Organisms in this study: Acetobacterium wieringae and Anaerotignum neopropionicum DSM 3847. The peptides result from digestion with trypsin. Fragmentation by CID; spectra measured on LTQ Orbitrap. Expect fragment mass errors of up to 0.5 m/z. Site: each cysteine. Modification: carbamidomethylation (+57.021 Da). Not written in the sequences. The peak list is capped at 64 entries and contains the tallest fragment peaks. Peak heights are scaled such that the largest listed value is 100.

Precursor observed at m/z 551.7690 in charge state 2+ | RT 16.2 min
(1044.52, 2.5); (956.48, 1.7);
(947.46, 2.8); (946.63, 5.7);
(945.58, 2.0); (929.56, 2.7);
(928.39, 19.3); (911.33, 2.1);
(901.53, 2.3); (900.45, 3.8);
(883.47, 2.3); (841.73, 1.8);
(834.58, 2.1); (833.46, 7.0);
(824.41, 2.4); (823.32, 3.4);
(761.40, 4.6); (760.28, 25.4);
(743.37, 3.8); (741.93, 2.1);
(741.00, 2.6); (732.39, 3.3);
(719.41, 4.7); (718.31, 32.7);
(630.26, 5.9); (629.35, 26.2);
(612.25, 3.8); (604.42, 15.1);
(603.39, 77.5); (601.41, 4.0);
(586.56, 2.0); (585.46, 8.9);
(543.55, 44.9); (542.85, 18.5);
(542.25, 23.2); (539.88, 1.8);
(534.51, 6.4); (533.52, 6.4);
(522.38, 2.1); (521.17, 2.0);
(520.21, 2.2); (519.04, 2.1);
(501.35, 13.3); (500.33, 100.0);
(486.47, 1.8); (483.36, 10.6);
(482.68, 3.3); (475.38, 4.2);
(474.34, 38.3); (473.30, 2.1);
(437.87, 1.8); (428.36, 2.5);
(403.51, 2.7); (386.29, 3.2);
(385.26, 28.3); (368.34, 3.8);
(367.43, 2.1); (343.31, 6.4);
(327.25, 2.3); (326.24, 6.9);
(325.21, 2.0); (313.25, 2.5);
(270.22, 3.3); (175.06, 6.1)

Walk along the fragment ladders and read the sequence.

The precursor appears at m/z 551.7690 with charge 2+; its neutral mass is 1101.523 Da.

Beginning at water plus a proton (19.018), read the y ions from the C-terminus:
y1 175.06: +156.04 = R
y3 343.31: +168.25 = possibly A + P
y4 474.34: +131.03 = M
y5 603.39: +129.05 = E
y6 718.31: +114.92 = D
y7 833.46: +115.15 = D
y8 946.63: +113.17 = L/I
What is left from the last y ion to MH+: 155.90 = R

From a start of one proton (1.007), the b ions read from the N-terminal end:
b2 270.22: +269.21 = possibly L/I + R
b3 385.26: +115.04 = D
b4 500.33: +115.07 = D
b5 629.35: +129.02 = E
b6 760.28: +130.93 = M
b8 928.39: +168.11 = possibly A + P
The last b ion falls 156.13 short of MH+ minus water, which corresponds to R

That gives RLDDEM<gap 168.11>R; these steps do not settle the rest. Read L as L or I.

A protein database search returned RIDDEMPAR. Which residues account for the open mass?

168.11: PA, 168.090 by calculation
The whole peptide comes to 1101.524 Da, against 1101.523 measured.

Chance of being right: 0.99
What each peak is:
* 175.06 = y1+
* 270.22 = b2+
* 326.24 = y3-NH3+
* 343.31 = y3+
* 368.34 = b3-NH3+
* 385.26 = b3+
* 386.29 = b3+ 13C
* 474.34 = y4+
* 475.38 = y4+ 13C
* 483.36 = b4-NH3+
* 500.33 = b4+
* 501.35 = b4+ 13C
* 542.85 = parent-H2O++
* 601.41 = a5+
* 603.39 = y5+
* 604.42 = y5+ 13C
* 612.25 = b5-NH3+
* 629.35 = b5+
* 630.26 = b5+ 13C
* 718.31 = y6+
* 719.41 = y6+ 13C
* 732.39 = a6+
* 743.37 = b6-NH3+
* 760.28 = b6+
* 761.40 = b6+ 13C
* 833.46 = y7+
* 834.58 = y7+ 13C
* 900.45 = a8+
* 928.39 = b8+
* 946.63 = y8+
* 947.46 = y8+ 13C